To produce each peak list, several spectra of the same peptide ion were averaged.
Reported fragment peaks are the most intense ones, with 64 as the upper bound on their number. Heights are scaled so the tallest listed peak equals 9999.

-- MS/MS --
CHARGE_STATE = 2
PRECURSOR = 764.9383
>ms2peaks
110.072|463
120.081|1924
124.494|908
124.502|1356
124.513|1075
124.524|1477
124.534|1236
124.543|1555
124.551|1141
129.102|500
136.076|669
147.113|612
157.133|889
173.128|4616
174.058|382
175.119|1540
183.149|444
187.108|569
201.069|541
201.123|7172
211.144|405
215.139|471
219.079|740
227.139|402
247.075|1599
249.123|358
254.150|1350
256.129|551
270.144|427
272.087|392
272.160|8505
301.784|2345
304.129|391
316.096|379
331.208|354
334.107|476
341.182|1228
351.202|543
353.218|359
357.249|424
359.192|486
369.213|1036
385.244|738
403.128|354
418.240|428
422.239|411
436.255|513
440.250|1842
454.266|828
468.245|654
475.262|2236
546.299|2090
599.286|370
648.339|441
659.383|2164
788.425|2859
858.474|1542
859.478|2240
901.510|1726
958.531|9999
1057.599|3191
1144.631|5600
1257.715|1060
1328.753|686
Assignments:
175.119 → y1 +R
331.208 → y3 +GV
418.240 → y4 +S
475.262 → y5 +G
546.299 → y6 +A
659.383 → y7 +L
788.425 → y8 +E
901.510 → y9 +L
958.531 → y10 +G
1057.599 → y11 +V
1144.631 → y12 +S
1257.715 → y13 +L
1328.753 → y14 +A
201.123 → b2 +SL
272.160 → b3 +A
385.244 → b4 +L
254.150 → b3-H2O
454.266 → b5-H2O
173.128 → a2
357.249 → a4
187.108 → int SV
Sequences that fit: {"SLALSVGLELAGSGVR": 0.99}
Modifications: none
Formula: C66H117N19O22
Monoisotopic mass: 1527.8621 Da
Matched intensity: 62%
Protein's organism: Escherichia coli
Order taken from the database: S1-L2, G14-V15

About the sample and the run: Origin (species): Escherichia coli. The spectra were recorded with HCD fragmentation.